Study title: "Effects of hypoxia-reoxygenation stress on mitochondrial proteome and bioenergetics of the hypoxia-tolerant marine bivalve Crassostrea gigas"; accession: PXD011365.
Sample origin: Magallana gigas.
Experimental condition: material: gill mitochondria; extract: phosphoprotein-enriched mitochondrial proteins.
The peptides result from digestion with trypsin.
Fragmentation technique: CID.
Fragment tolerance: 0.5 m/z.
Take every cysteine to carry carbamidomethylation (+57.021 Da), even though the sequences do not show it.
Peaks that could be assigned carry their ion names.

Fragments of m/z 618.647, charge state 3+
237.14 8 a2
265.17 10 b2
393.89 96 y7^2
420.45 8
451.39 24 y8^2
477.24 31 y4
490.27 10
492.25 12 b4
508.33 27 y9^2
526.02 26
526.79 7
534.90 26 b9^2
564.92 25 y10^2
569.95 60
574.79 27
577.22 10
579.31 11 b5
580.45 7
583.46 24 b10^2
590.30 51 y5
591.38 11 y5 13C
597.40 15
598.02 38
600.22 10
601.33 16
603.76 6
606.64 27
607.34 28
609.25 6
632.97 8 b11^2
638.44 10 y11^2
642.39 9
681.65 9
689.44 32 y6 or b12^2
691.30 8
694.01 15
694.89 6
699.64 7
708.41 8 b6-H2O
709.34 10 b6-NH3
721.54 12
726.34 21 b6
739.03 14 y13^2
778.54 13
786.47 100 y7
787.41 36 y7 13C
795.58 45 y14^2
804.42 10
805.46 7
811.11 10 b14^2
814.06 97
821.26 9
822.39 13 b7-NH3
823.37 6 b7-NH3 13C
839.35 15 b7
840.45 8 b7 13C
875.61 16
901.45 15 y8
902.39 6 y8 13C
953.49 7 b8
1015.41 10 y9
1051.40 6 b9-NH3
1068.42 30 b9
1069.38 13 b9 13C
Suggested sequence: TYLNSFLNDPVINESK, 99%
Chemical formula: C83H128N20O28
Intensity explained: 60%
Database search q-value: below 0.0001
Neutral mass: 1852.919 Da
Order not fixed by the main ion series: T1-Y2, N13-E14, S15-K16